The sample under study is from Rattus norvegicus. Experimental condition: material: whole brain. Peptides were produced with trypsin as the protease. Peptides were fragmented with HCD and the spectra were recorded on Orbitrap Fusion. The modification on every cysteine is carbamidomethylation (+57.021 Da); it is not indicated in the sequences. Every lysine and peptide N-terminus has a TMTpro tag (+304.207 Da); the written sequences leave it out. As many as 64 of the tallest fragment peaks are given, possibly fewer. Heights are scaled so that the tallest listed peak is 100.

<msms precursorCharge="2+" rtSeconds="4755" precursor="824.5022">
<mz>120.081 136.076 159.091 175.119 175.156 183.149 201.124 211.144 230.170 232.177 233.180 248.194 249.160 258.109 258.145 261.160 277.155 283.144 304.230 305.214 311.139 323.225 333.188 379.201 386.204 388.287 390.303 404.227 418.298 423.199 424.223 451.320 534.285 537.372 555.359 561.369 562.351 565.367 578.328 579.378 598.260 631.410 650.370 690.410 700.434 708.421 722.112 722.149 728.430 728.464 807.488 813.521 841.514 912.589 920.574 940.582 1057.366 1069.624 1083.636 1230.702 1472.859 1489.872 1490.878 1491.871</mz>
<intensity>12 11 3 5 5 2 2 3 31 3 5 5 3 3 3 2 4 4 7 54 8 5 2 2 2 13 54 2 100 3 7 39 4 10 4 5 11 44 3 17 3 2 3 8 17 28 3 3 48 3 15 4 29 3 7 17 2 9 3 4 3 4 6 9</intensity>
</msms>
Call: IFYLVEQK
Assignment confidence: firm, 99%
Molecular formula: C67[13C]14H128N12[15N]4O19 | Bond coverage: 7 of 7 | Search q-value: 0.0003 | Neutral mass: 1646.990 Da | Order not shown by the fragments: none
Peak labels: 418.30 = b1+ | 305.21 = whole tag | 390.30 = a1+ | 728.43 = b3+ | 565.37 = b2+ | 451.32 = y1+ | 841.51 = b4+ | 708.42 = y3+ | 579.38 = y2+ | 700.43 = a3+ | 940.58 = b5+ | 807.49 = y4+ | 120.08 = F immonium | 562.35 = y2-NH3+ | 136.08 = Y immonium | 537.37 = a2+ | 1069.62 = b6+ | 690.41 = y3-H2O+ | 311.14 = int(FY) | 424.22 = int(FYL) | 920.57 = y5+ | 561.37 = y2-H2O+ | 283.14 = int(FY-CO) | 813.52 = a4+ | 1230.70 = y7+ | 277.16 = int(YL) | 1083.64 = y6+ | 258.11 = int(EQ) | 912.59 = a5+ | 249.16 = int(YL-CO)